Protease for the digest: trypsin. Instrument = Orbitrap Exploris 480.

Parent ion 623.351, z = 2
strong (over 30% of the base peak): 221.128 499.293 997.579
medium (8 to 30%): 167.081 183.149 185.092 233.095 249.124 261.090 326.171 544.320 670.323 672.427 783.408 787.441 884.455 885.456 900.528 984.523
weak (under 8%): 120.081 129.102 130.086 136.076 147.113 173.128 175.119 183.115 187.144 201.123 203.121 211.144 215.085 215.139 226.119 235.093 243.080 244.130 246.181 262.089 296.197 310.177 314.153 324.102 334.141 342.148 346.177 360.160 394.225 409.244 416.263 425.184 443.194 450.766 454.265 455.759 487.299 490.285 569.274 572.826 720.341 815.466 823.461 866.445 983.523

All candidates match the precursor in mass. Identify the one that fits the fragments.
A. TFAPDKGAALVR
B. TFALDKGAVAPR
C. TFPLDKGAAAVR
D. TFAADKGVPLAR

C, TFPLDKGAAAVR. Matched b and y fragment ions: 5 for A, 5 for B, 13 for C and 6 for D.

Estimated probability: 99%
What each peak is:
  499.293 y10^2
  221.128 a2
  997.579 y10
  787.441 y8
  544.320 y6
  884.455 b9-NH3
  183.149 int PL-CO
  326.171 int PLD
  249.124 b2
  900.528 y9
  572.826 y11^2
  175.119 y1
  211.144 int PL
  394.225 y8^2
  450.766 y9^2
  454.265 int PLDK
  244.130 int DK
  120.081 F immonium
  490.285 y10-H2O^2
  487.299 y5
  416.263 y4
  346.177 b3